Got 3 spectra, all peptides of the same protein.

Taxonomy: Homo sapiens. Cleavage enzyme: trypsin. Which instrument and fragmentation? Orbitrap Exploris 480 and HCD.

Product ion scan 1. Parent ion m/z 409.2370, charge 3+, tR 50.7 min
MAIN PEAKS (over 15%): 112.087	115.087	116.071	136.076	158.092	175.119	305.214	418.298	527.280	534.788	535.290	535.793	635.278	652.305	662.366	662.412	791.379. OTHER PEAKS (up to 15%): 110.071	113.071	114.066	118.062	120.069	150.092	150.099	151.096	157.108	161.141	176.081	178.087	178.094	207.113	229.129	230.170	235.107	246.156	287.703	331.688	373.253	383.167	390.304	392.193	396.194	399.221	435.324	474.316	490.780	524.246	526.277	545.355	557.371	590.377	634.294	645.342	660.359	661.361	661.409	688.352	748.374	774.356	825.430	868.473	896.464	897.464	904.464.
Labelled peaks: y1 (175.119) | y2 (246.156) | y4 (524.246) | y5 (652.305) | b1 (418.298) | b2²⁺ (287.703) | b5²⁺ (490.780) | y1-H2O (157.108) | y1-NH3 (158.092) | y2-NH3 (229.129) | y3-NH3 (392.193) | y5-H2O (634.294) | y5-NH3 (635.278) | y6-NH3 (791.379) | y6-NH3²⁺ (396.194) | b2-NH3 (557.371) | a1 (390.304) | int(YA-CO) (207.113) | int(YA) (235.107) | Imm-R-NH3 (112.087) | Imm-Y (136.076) | cleaved tag (305.214)
Ranked matches:
* [TMTpro]-LRQDYAR (99%)

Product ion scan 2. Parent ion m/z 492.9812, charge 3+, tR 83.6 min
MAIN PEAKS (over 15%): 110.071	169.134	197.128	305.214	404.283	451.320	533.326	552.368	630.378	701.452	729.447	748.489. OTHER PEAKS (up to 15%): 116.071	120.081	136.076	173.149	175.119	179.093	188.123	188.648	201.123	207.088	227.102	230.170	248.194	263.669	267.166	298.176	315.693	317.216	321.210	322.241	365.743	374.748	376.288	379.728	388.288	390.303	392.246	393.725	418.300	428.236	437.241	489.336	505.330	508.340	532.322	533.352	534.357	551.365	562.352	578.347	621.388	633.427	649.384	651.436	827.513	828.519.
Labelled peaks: y1 (451.320) | y2 (552.368) | y3 (651.436) | y4 (748.489) | y4²⁺ (374.748) | b1 (404.283) | b2 (533.326) | b3 (630.378) | b4 (729.447) | y2-H2O (534.357) | y3-H2O (633.427) | y3-H2O²⁺ (317.216) | y4-H2O²⁺ (365.743) | a1 (376.288) | a2 (505.330) | a4 (701.452) | int(PV-CO) (169.134) | int(PV) (197.128) | int(VT) (201.123) | int(EP) (227.102) | int(PVT) (298.176) | cleaved tag (305.214)
Ranked matches:
* [TMTpro]-VEPVPVTK[TMTpro] (99%)

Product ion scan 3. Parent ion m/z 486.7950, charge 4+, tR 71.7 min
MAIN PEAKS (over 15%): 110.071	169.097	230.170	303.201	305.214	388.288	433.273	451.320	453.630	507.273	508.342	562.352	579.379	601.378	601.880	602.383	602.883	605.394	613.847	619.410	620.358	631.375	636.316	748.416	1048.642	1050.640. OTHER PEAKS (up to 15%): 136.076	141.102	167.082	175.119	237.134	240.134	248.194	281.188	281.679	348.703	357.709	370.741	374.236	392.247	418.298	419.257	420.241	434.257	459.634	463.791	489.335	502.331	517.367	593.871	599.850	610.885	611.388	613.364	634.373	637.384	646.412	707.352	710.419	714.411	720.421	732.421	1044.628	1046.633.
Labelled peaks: y1 (451.320) | y2 (508.342) | y3 (605.394) | y3²⁺ (303.201) | y6²⁺ (619.410) | b1 (434.257) | b3 (636.316) | b4 (707.352) | b6²⁺ (613.847) | y7-NH3²⁺ (646.412) | cleaved tag (305.214)
Ranked matches:
* [TMTpro]-ESDASK[TMTpro]IPGK[TMTpro] (99%)

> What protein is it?
Kinectin (KTN1, Q86UP2).

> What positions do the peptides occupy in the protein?
ESDASKIPGK (132-141), VEPVPVTK (143-150), LRQDYAR (451-457).

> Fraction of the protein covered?
2% of the sequence (25 out of 1357 residues).